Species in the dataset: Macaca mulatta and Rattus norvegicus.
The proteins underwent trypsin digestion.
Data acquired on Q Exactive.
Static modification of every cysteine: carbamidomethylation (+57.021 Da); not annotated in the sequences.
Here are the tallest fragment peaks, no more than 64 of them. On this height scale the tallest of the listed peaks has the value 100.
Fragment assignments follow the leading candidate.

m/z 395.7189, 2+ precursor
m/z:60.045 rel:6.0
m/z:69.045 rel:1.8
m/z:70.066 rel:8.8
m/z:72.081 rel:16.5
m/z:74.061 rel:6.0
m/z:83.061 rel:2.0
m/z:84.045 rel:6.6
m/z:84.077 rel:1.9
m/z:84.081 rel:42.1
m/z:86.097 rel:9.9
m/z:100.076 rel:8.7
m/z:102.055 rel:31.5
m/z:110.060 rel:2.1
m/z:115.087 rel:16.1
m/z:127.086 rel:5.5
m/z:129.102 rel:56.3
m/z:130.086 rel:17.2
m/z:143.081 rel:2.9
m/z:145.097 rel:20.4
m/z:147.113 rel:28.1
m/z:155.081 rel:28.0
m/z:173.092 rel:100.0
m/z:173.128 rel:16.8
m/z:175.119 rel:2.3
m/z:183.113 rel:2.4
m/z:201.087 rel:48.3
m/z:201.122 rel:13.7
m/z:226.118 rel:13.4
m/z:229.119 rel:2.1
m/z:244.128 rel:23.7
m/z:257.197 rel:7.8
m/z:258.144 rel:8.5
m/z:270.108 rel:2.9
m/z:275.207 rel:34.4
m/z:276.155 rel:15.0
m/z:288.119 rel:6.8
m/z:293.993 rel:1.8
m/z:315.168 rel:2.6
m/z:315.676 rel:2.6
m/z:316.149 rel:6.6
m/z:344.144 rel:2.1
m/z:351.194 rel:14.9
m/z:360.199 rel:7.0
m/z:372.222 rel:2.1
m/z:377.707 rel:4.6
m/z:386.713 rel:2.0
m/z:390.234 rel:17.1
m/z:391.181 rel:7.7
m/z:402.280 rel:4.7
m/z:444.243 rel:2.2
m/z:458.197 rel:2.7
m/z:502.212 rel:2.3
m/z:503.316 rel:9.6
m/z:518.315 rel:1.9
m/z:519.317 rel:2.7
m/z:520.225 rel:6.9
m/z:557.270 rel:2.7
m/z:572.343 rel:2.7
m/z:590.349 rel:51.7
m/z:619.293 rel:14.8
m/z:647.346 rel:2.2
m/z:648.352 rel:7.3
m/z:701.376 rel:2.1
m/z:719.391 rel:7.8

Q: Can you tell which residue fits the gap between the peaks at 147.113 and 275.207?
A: Peak-to-peak difference 128.094; matches lysine (K), residue mass 128.095.

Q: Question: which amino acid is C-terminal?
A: K = lysine.

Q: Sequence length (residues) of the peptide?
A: The peptide is 7 residues long.

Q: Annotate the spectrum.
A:
147.113	y1 +K
275.207	y2 +K
390.234	y3 +D
503.316	y4 +I
590.349	y5 +S
719.391	y6 +E
360.199	y6++
201.087	b2 +AE
288.119	b3 +S
129.102	y1-H2O
130.086	y1-NH3
257.197	y2-H2O
372.222	y3-H2O
572.343	y5-H2O
701.376	y6-H2O
351.194	y6-H2O++
270.108	b3-H2O
173.092	a2
386.713	precursor-H2O++
173.128	int SI-CO
183.113	int SI-H2O
201.122	int SI
229.119	int ID
244.128	int DK
316.149	int SID
444.243	int SIDK
60.045	imm(S)
84.045	imm(E-H2O)
84.081	imm(K-NH3)
86.097	imm(L/I)
102.055	imm(E)

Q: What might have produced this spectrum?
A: {"AESIDKK": "99%"}

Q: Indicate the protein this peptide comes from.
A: Charged multivesicular body protein 5 (Chmp5, Q4QQV8, Rattus norvegicus), residues 28 to 34; it is shared, with other genes numbering 1.

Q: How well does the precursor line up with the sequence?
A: The calculated m/z is 395.7189, so the error is 0.0 ppm.

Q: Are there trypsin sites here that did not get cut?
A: 1 found, after K6.

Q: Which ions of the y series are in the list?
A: y1, y2, y3, y4, y5 and y6.